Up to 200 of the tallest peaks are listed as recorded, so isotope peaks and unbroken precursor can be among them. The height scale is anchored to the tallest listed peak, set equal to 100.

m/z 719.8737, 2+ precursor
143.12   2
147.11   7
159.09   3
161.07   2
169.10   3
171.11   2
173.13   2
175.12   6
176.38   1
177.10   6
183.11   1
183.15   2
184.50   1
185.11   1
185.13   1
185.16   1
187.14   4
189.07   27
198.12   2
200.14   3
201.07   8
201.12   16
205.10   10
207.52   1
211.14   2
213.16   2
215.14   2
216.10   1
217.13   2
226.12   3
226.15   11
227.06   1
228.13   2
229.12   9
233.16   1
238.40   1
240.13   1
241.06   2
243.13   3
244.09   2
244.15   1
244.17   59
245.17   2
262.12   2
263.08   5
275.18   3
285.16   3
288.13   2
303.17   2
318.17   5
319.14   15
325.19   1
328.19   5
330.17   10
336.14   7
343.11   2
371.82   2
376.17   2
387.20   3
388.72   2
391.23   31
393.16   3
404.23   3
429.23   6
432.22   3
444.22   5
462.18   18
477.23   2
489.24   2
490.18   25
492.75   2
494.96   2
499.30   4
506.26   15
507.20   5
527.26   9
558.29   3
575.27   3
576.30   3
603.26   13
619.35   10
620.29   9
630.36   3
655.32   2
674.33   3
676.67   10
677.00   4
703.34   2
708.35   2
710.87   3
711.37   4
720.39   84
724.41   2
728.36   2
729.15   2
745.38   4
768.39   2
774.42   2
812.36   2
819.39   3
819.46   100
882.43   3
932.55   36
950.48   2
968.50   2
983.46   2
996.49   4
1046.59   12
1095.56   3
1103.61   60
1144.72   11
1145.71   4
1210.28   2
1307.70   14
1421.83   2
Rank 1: MGFGNLVTLDFPK
Estimated confidence: confident
Other candidates: -
Modified residues: none
Intensity explained: 64%
Protein match: Serine/threonine-protein kinase TAO3 (Taok3, Q8BYC6)
Taxon: Mus musculus
Observed mass: 1437.733 Da
Order taken from the database: V7-T8
Interpreted peaks: 147.11 y1; 161.07 a2; 173.13 internal-VT-CO; 177.10 internal-GF-CO; 183.11 internal-VT-H2O; 185.16 internal-LV-CO; 187.14 internal-TL-CO; 189.07 b2; 200.14 internal-NL-CO; 201.12 internal-VT; 205.10 internal-GF; 213.16 internal-LV; 215.14 internal-TL; 226.15 y2-H2O; 228.13 internal-NL; 229.12 internal-LD; 244.17 y2; 245.17 y2+i; 262.12 internal-GFG; 285.16 internal-GNL; 319.14 internal-FGN; 330.17 internal-TLD; 336.14 b3; 391.23 y3; 393.16 b4; 429.23 internal-VTLD; 432.22 internal-FGNL; 477.23 internal-TLDF; 490.18 b5-NH3; 506.26 y4; 507.20 b5; 603.26 b6-NH3; 619.35 y5; 620.29 b6; 710.87 precursor-H2O^2; 711.37 precursor-NH3^2; 819.46 y7; 932.55 y8; 1046.59 y9; 1103.61 y10; 1307.70 y12

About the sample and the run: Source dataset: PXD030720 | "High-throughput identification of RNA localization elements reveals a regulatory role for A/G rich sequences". This one is from Mus musculus. Desthiobiotinylated in vitro transcribed RNA probes on streptavidin beads incubated with differentiated CAD or N2a cell lysate; eluates TCA-precipitated, microwave-assisted trypsin digestion; nanoAcquity UPLC with Q Exactive, HCD; MaxQuant label-free. The sample: material: RNA pull-down eluate from differentiated neuronal cell lysate; extract: desthiobiotinylated RNA affinity purification. Digest: trypsin. Spectra from Q Exactive HF. Peaks come from MaxQuant's processed lists, in which most multiply charged fragments are given as 1+.